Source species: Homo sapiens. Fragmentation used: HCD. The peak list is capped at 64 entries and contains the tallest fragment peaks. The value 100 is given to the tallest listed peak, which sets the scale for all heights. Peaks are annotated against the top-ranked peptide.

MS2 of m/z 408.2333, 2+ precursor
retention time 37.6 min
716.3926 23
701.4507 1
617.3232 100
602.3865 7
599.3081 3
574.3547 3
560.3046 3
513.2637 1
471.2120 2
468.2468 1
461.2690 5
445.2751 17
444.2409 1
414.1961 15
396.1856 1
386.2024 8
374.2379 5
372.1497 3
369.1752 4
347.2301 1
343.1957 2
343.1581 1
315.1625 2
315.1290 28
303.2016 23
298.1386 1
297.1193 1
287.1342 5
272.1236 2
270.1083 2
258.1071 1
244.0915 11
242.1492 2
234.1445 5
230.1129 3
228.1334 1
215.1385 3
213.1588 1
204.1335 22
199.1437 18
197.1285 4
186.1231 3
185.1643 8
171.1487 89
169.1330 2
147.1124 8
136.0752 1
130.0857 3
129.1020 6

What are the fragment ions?
y1 +K = 147.1124 | y2 +G = 204.1335 | y3 +V = 303.2016 | y4 +A = 374.2379 | y5 +A = 445.2751 | y6 +D = 560.3046 | y7 +G = 617.3232 | y8 +V = 716.3926 | b2 +VV = 199.1437 | b6 = 513.2637 | y1-H2O = 129.1020 | y1-NH3 = 130.0857 | y2-H2O = 186.1231 | y7-H2O = 599.3081 | a2 = 171.1487 | internal AVG = 228.1334 | internal AAV = 242.1492 | internal GDA = 244.0915 | internal DAA = 258.1071 | internal VGD = 272.1236 | internal GDAA = 315.1290 | internal VGDA = 343.1581

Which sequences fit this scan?
- VVGDAAVGK (prob. 99%)

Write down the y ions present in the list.
y1, y2, y3, y4, y5, y6, y7 and y8.

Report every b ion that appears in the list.
b2 and b6.